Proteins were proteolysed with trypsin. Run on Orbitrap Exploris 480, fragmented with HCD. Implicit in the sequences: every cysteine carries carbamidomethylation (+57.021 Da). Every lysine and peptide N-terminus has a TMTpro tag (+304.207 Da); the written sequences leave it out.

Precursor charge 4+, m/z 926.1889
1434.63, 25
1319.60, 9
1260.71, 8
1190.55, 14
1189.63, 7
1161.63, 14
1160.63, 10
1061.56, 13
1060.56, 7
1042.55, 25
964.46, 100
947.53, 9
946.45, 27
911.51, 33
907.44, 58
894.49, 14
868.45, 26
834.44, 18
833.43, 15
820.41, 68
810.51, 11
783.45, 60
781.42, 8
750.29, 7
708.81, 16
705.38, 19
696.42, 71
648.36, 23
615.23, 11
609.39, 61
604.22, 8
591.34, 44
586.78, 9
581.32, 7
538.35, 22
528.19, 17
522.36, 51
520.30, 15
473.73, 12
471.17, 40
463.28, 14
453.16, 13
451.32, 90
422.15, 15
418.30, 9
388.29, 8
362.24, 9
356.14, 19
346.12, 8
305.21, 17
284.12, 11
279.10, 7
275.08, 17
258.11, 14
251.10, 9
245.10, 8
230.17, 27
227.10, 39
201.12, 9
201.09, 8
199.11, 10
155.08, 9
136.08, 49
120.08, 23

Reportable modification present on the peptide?
No, none.

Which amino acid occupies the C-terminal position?
K (lysine).

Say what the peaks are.
y1 451.32, y2 522.36, y3 609.39, y4 696.42, y5 783.45, y6 911.51, y7 1042.55, y8 1189.63, b1 362.24, b2 463.28, b3 520.30, b4 591.34, b5 648.36, b6 705.38, b7 820.41, b8 907.44, b9 964.46, b11 1190.55, b12 1319.60, b13 1434.63, y6-NH3 894.49, b9-H2O 946.45, GP internal 155.08, PE-CO internal 199.11, AE internal 201.09, LS internal 201.12, PE internal 227.10, DY-CO internal 251.10, GAE internal 258.11, CN internal 275.08, DY internal 279.10, GPE internal 284.12, ACN internal 346.12, PEE internal 356.14, CNF internal 422.15, PEED internal 471.17, imm(F) 120.08, imm(Y) 136.08, tag ion 305.21

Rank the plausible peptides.
1. GTGAGGDSGPEEDYLSLGAEACNFMQSSSAK (confidence 0.99)

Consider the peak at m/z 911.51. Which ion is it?
Peak at m/z 911.51, assigned y6: the last 6 residues (QSSSAK), charge 1+.

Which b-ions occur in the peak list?
b1, b2, b3, b4, b5, b6, b7, b8, b9, b11, b12 and b13.

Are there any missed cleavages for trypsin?
None.

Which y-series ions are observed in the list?
y1, y2, y3, y4, y5, y6, y7 and y8.